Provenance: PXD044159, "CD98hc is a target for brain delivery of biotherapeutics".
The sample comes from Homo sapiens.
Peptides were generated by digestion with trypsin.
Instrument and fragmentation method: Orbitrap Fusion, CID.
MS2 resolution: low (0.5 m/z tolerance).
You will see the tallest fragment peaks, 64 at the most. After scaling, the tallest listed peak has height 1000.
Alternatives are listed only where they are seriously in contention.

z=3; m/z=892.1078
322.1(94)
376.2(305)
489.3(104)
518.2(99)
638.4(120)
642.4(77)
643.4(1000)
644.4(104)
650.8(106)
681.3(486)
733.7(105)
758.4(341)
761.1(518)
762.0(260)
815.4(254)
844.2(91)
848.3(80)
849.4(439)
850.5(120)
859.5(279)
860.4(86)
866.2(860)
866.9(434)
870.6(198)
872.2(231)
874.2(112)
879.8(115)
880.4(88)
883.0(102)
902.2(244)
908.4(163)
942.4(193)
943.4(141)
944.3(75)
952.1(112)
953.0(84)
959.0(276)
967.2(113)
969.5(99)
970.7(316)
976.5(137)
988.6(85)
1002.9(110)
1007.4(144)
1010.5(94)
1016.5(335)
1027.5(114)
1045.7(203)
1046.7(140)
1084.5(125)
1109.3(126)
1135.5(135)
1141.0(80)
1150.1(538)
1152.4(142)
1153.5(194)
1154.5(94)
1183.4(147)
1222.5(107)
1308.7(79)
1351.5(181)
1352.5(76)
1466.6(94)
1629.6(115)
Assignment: [+229.1629]-GC[+57.0215]AYPAPYLDEYGETDPGLK[+229.1629] - 99%
Modified residues: a TMT 6/10/11-plex tag on the N-terminus, carbamidomethylation on C2 and a TMT 6/10/11-plex tag on K20 | Molecular formula: C115[13C]8H182N24[15N]2O38S | Precursor mass error: -0.8 ppm | Bond coverage: 12 of 19 | Source protein: E3 ubiquitin-protein ligase UBR1 (UBR1, Q8IWV7) | Precursor neutral mass: 2673.302 Da | Order not shown by the fragments: G1-A3, P5-A6, P7-L9, D10-E11, P17-G18
Annotation:
322.1(94) = y4^2
376.2(305) = y1
489.3(104) = y2
518.2(99) = b3
638.4(120) = ?
642.4(77) = ?
643.4(1000) = y4
644.4(104) = y4 13C
650.8(106) = ?
681.3(486) = b4
733.7(105) = b11^2
758.4(341) = y5
761.1(518) = ?
762.0(260) = ?
815.4(254) = b12^2
844.2(91) = b13^2
848.3(80) = ?
849.4(439) = b6
850.5(120) = b6 13C
859.5(279) = y6
860.4(86) = y6 13C
866.2(860) = ?
866.9(434) = ?
870.6(198) = ?
872.2(231) = ?
874.2(112) = ?
879.8(115) = ?
880.4(88) = ?
883.0(102) = ?
902.2(244) = ?
908.4(163) = b14^2
942.4(193) = ?
943.4(141) = ?
944.3(75) = ?
952.1(112) = ?
953.0(84) = ?
959.0(276) = b15^2
967.2(113) = ?
969.5(99) = ?
970.7(316) = ?
976.5(137) = ?
988.6(85) = y7
1002.9(110) = ?
1007.4(144) = b16-18^2
1010.5(94) = ?
1016.5(335) = b16^2
1027.5(114) = y8-18
1045.7(203) = ?
1046.7(140) = ?
1084.5(125) = b18-18^2
1109.3(126) = ?
1135.5(135) = ?
1141.0(80) = b19-18^2
1150.1(538) = b19^2
1152.4(142) = ?
1153.5(194) = ?
1154.5(94) = ?
1183.4(147) = ?
1222.5(107) = b9
1308.7(79) = ?
1351.5(181) = ?
1352.5(76) = ?
1466.6(94) = b11
1629.6(115) = b12